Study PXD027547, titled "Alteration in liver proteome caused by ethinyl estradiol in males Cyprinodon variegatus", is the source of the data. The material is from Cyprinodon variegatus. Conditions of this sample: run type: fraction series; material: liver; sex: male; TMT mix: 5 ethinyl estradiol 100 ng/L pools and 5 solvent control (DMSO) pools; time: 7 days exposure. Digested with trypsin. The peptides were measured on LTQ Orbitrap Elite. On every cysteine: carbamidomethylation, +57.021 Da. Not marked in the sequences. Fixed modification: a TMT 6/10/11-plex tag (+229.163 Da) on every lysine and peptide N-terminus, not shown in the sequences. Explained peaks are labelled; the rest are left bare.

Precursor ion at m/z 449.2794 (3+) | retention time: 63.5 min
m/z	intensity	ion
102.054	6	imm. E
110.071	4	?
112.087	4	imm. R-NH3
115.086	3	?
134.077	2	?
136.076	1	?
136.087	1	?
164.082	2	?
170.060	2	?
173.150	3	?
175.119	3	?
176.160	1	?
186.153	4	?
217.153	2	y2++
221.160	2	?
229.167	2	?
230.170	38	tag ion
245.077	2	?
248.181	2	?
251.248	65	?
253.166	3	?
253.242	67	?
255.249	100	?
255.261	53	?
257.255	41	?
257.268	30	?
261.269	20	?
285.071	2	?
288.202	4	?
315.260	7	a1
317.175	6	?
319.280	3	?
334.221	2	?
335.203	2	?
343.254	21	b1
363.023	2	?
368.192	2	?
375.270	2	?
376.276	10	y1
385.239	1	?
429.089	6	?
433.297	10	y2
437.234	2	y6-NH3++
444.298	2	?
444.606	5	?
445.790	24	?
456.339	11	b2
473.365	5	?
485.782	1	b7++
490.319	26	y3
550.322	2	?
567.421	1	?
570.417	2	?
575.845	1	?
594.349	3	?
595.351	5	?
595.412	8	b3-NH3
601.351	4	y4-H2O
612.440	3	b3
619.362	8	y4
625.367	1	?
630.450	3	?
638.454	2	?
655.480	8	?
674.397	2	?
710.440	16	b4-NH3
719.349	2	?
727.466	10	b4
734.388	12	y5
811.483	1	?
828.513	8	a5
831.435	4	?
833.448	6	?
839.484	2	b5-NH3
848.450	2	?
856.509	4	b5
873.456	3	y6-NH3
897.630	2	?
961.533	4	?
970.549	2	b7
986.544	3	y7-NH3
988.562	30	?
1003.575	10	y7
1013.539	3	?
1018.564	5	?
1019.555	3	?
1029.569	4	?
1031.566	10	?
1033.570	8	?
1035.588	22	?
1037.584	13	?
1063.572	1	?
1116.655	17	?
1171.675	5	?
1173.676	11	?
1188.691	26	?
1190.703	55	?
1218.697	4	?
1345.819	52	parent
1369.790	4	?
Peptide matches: {"ILRDEGGK": "confident"}
Calculated mass: 1344.8131 Da
Share of listed intensity explained: 27%
Cleavages seen: 7 of 7
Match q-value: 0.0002
Order not fixed by the main ion series: none